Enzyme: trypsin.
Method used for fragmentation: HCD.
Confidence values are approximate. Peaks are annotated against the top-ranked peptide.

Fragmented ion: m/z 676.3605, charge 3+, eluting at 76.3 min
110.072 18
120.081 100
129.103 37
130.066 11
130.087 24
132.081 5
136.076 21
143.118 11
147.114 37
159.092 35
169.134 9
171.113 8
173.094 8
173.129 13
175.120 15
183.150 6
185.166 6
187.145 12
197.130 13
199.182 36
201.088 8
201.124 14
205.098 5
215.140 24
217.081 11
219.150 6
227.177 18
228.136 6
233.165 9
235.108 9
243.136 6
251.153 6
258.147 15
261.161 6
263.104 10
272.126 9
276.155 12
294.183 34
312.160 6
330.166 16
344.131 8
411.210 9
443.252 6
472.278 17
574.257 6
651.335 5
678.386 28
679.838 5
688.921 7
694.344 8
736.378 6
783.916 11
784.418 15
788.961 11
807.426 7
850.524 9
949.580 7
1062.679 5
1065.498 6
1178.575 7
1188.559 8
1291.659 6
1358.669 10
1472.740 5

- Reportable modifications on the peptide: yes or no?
  No modifications to list.

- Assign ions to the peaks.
  - y1 +K, 147.114
- y2 +F, 294.183
- y6, 694.344
- y7 +L, 807.426
- y10 +EDH, 1188.559
- y12 +GL, 1358.669
- y12(2+), 679.838
- y13(2+) +L, 736.378
- b2 +IL, 227.177
- b4 +TD, 443.252
- y1-H2O, 129.103
- y1-NH3, 130.087
- y14-H2O(2+), 783.916
- a2, 199.182
- LG-CO internal, 143.118
- LG internal, 171.113
- LT-CO internal, 187.145
- LT-H2O internal, 197.130
- LT internal, 215.140
- TD internal, 217.081
- DF-CO internal, 235.108
- LE internal, 243.136
- HL internal, 251.153
- DF internal, 263.104
- LTD-H2O internal, 312.160
- LTD internal, 330.166
- imm H, 110.072
- imm F, 120.081
- y14-H2O(2+)+i, 784.418

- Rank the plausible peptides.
  ILTDILGLEDHLGDIDFK
ID confidence: almost certain, 99%